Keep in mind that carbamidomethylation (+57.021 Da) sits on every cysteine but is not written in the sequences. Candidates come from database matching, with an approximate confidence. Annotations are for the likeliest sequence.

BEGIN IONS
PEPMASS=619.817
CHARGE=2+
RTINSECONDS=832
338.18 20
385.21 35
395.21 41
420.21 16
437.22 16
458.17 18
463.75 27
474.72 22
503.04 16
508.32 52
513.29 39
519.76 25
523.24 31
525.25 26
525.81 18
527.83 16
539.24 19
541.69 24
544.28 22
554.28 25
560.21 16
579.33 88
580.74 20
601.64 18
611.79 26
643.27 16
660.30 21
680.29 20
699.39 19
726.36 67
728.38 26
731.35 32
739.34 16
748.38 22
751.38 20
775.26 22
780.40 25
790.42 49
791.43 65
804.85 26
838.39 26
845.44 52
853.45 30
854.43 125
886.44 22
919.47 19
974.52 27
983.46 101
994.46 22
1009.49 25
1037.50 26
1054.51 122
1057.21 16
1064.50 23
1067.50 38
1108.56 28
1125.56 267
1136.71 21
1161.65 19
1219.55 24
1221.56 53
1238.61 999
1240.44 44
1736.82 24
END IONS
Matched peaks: b4 (385.21); y3 (395.21); y10-H2O++ (554.28); y5 (579.33); b6-NH3 (643.27); b6 (660.30); y6 (726.36); b7 (731.35); y7-CH4SO (790.42); y7 (854.43); y8-CH4SO (919.47); y8 (983.46); y9 (1054.51); b10 (1064.50); y10 (1125.56)
Rank 1: IAAEQM[Oxidation]AIYGR
Posterior probability: 99%
Modifications: oxidation on M6; Elemental formula: C53H87N15O17S; Calculated mass: 1237.6125 Da; Matched intensity: 31%; Backbone bonds with an ion: 9 of 10; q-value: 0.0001; Neutral mass: 1237.619 Da

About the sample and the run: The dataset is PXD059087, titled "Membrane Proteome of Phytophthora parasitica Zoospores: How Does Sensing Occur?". The sample was obtained from Phytophthora nicotianae. Recorded for this sample: material: zoospore flagella membrane fraction; time: zoospore stage; medium: V8 liquid medium, then 2% water agar for 7 days, zoospores released in water; extract: membrane-enriched (Mem-PER), SDS-PAGE gel band in-gel tryptic digest. Proteins were subjected to digestion with trypsin. Spectrometer: timsTOF Pro.